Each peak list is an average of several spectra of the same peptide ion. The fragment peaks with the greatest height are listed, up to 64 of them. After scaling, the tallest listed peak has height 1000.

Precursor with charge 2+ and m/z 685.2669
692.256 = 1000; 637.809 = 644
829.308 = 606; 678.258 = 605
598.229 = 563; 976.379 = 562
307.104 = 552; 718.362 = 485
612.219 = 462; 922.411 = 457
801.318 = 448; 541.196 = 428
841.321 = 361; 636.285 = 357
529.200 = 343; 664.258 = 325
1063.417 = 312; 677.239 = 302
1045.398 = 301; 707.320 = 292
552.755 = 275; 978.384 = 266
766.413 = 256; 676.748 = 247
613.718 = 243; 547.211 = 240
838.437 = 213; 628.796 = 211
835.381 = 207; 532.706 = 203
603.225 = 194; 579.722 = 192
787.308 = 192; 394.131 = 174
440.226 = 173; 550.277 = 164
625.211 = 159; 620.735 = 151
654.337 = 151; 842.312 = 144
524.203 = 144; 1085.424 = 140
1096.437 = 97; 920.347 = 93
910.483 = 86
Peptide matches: {"FEDHYHFSC(cam)Q": "secure, 99%"}
Elemental formula: C61H76N16O19S | Monoisotopic mass: 1368.5193 Da | Intensity explained: 56% | Bond coverage: 8 of 9 | Protein: Sucrose synthase 2 (SUS1, P49036) | Order taken from the database: F1-E2
Peak assignments: 307.10 = y2 | 394.13 = y3 | 529.20 = b4 | 541.20 = y4 | 547.21 = y8^2 | 603.23 = b9-H2O^2 | 612.22 = b9^2 | 664.26 = a5 | 676.75 = precursor-NH3^2 | 677.24 = precursor-NH3^2 iso1 | 678.26 = y5 | 692.26 = b5 | 801.32 = a6 | 829.31 = b6 | 841.32 = y6 | 842.31 = y6 iso1 | 976.38 = b7 | 978.38 = y7 | 1045.40 = b8-H2O | 1063.42 = b8

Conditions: Derived from Zea mays. Fragmentation method: CID.